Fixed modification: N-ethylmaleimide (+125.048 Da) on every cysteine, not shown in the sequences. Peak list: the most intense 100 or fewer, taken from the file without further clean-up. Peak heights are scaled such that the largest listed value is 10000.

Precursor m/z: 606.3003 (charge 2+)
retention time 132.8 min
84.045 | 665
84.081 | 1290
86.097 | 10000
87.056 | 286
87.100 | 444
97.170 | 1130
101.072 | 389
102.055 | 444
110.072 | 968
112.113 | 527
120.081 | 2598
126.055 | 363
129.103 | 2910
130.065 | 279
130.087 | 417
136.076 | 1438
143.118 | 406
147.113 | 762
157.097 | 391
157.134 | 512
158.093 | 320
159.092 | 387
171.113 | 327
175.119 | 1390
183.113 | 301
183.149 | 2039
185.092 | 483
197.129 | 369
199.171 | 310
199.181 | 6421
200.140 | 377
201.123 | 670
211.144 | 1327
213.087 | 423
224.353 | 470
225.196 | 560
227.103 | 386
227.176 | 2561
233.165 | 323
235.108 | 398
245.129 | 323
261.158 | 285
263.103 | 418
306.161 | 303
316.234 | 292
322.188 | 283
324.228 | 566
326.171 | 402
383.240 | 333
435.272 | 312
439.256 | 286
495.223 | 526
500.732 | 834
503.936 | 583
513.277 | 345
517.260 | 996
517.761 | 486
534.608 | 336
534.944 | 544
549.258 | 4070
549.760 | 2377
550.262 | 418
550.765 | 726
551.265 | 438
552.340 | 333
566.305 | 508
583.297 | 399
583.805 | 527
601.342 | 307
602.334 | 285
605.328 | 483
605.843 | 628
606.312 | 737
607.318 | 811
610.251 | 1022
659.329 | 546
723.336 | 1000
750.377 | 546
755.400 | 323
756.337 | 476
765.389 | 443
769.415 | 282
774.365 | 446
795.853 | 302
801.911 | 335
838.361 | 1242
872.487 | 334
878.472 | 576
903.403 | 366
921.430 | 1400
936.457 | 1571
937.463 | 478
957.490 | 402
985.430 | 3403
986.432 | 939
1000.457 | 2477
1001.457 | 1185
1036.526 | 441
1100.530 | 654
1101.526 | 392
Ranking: {"LIFDIDSM[Oxidation]NK": "almost certain"}
Molecular formula: C53H86N12O18S
Calculated mass: 1210.5904 Da
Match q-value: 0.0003
Observed mass: 1210.586 Da
Residues the ladder does not order: S7-M8
Annotation: 84.081 Imm-K-NH3; 86.097 Imm-L/I; 87.056 Imm-N; 87.100 Imm-L/I M+1; 120.081 Imm-F; 129.103 y1-H2O; 130.087 y1-NH3; 147.113 y1; 199.181 a2; 227.176 b2; 261.158 y2; 495.223 y4; 610.251 y5; 723.336 y6; 774.365 y7-CH4SO; 838.361 y7; 921.430 y8-CH4SO; 985.430 y8; 986.432 y8 M+1

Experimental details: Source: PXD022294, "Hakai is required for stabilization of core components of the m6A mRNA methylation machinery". The biological material was derived from Drosophila melanogaster. Sample conditions: strain: S2R+; material: cells; genotype: control knockdown (lacZ dsRNA). Enzyme used for proteolysis: trypsin. These are HCD spectra acquired on Q Exactive Plus.